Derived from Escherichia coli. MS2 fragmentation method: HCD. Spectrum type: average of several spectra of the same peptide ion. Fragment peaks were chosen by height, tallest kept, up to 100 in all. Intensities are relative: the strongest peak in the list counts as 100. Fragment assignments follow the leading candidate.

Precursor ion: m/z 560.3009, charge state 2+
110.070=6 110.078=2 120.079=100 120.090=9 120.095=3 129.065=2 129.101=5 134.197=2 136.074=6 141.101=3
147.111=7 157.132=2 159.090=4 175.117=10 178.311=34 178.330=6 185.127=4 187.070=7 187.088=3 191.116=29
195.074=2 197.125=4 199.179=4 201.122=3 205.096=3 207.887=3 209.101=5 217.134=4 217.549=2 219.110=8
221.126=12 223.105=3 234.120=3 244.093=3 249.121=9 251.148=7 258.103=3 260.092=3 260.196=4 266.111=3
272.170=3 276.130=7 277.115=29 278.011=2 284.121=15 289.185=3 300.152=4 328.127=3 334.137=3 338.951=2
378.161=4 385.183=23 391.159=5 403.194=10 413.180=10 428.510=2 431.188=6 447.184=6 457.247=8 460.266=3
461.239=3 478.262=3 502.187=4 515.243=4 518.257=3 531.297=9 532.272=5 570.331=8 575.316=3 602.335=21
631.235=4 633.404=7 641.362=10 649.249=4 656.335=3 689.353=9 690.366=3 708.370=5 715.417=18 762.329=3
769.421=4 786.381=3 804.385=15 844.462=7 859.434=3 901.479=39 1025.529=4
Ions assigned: y1 = 175.117; y3 = 460.266; y4 = 531.297; y5 = 602.335; y6 = 715.417; y7 = 844.462; y8 = 901.479; b2 = 219.110; b3 = 276.130; b5 = 518.257; a2 = 191.116; int. GEL = 300.152; int. FGE = 334.137; imm(F) = 120.079; imm(W) = 159.090
Plausible peptides:
- AFGELAAWVR [almost certain, 99%]
PTMs: none
Matched intensity: 39%
Cleavages seen: 7 of 9
Protein's organism: Escherichia coli
Order not shown by the fragments: A1-F2, W8-V9